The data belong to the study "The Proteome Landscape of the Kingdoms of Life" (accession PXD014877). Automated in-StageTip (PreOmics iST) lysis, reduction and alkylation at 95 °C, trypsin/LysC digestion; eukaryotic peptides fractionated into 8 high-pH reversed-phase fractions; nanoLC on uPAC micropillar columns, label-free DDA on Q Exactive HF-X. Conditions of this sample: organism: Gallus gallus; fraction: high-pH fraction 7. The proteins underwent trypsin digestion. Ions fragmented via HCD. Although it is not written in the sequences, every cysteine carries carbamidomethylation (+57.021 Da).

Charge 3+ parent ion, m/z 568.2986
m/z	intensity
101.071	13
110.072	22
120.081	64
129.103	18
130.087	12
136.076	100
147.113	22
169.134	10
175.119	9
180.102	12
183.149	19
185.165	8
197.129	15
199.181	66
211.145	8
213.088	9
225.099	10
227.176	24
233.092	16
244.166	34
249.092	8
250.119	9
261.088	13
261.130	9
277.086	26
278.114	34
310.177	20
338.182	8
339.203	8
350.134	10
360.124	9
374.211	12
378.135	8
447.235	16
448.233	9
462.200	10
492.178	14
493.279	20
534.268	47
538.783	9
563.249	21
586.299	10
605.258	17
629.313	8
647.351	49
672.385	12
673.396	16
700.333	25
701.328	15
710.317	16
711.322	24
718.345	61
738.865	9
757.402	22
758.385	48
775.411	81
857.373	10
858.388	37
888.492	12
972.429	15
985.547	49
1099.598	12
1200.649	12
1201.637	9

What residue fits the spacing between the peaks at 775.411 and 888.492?
The gap comes to 113.081. The residue that fits is leucine or isoleucine (L/I), residue mass 113.084.

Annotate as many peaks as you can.
136.076 -> Y immonium; 775.411 -> y6; 199.181 -> a2; 718.345 -> b6; 647.351 -> y5; 985.547 -> y8; 758.385 -> y6-17; 534.268 -> y4; 277.086 -> int M(+15.99)E; 700.333 -> b6-18; 227.176 -> b2; 757.402 -> y6-18; 147.113 -> y1; 110.072 -> H immonium; 493.279 -> y8^2; 310.177 -> y2; 183.149 -> int PL-28; 129.103 -> y1-18; 447.235 -> y3; 492.178 -> int M(+15.99)ETN; 101.071 -> Q immonium; 1099.598 -> y9; 130.087 -> y1-17; 1200.649 -> y10; 374.211 -> b3; 888.492 -> y7; 225.099 -> int SH; 360.124 -> int M(+15.99)ET-18; 738.865 -> y12^2; 338.182 -> int ISH; 249.092 -> int M(+15.99)E-28; 378.135 -> int M(+15.99)ET; 211.145 -> int PL; 339.203 -> int PLQ

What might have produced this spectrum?
#1 ILM(+15.99)ETNPLQISHYK	firm

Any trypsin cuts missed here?
No missed sites.

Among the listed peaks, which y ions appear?
y1, y2, y3, y4, y5, y6, y7, y8, y9, y10 and y12.

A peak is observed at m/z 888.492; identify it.
m/z 888.492 is assigned as y7, that is, the last 7 residues (LQISHYK), charge 1+.